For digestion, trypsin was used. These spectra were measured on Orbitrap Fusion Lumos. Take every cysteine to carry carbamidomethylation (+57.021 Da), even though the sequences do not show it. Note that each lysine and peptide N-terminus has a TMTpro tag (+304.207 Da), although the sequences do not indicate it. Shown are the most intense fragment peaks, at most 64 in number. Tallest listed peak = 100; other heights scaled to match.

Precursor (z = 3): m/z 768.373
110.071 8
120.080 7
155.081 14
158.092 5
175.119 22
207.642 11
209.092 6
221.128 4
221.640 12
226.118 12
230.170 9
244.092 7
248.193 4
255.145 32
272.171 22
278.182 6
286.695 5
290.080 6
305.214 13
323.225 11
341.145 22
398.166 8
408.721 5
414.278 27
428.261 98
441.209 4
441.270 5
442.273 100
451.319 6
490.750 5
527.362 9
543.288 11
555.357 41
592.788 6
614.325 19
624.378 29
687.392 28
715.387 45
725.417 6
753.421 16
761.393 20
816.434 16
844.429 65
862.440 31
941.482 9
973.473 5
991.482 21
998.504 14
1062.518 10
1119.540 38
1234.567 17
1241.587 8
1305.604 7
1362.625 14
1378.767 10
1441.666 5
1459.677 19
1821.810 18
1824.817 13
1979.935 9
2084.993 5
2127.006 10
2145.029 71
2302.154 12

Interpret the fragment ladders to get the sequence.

Taking the precursor at m/z 768.373 with its charge of 3+, we get a neutral mass of 2302.097 Da.

y ladder, starting at 19.018 for water plus a proton, read from the C-terminus:
y1 175.119: +156.101 = R
y2 272.171: +97.052 = P
y ion 428.261: +156.090 = a gap, perhaps R, or G + V
y ion 543.288: +115.027 = D
y ion 614.325: +71.037 = A
y ion 761.393: +147.068 = F
y ion 862.440: +101.047 = T
y ion 991.482: +129.042 = E
y ion 1062.518: +71.036 = A
y ion 1119.540: +57.022 = G
y ion 1234.567: +115.027 = D
y ion 1305.604: +71.037 = A
y ion 1362.625: +57.021 = G
y ion 1459.677: +97.052 = P
What remains between the final y ion and the whole peptide (MH+)? 843.43 = a gap of unknown composition

The b ladder begins at 1.007 (a proton) and is read from the N-terminus:
b1 442.273: +441.266 = H with the terminal +304.21
b2 555.357: +113.084 = L/I
b3 715.387: +160.030 = C(+57.02)
b4 844.429: +129.042 = E
b5 941.482: +97.053 = P
b6 998.504: +57.022 = G
b ion 1241.587: +243.083 = a gap, perhaps D + Q, or E + N, or G + W
b ion 1441.666: +200.079 = a gap, perhaps A + E

That gives HLCEPGADGAETFAD[gap 156.090]PR; these steps do not settle the rest. I and L are not distinguished.

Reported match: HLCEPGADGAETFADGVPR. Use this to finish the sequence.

GV accounts for the 156.090 gap (calc. 156.090).
Peptide mass: 2302.097 Da (calculated).

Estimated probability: 0.99
Fragment ions:
110.071 → imm. H
120.080 → imm. F
155.081 → internal PG
158.092 → y1-NH3
175.119 → y1
221.640 → b1++
226.118 → internal PGA
244.092 → internal GAD
255.145 → y2-NH3
272.171 → y2
278.182 → b2++
290.080 → internal CE
305.214 → whole tag
341.145 → internal PGAD
398.166 → internal PGADG
414.278 → a1
428.261 → y4
442.273 → b1
490.750 → b6-H2O++
527.362 → a2
543.288 → y5
555.357 → b2
592.788 → b8++
614.325 → y6
687.392 → a3
715.387 → b3
761.393 → y7
816.434 → a4
844.429 → b4
862.440 → y8
941.482 → b5
973.473 → y9-H2O
991.482 → y9
998.504 → b6
1062.518 → y10
1119.540 → y11
1234.567 → y12
1241.587 → b9
1305.604 → y13
1362.625 → y14
1441.666 → b11
1459.677 → y15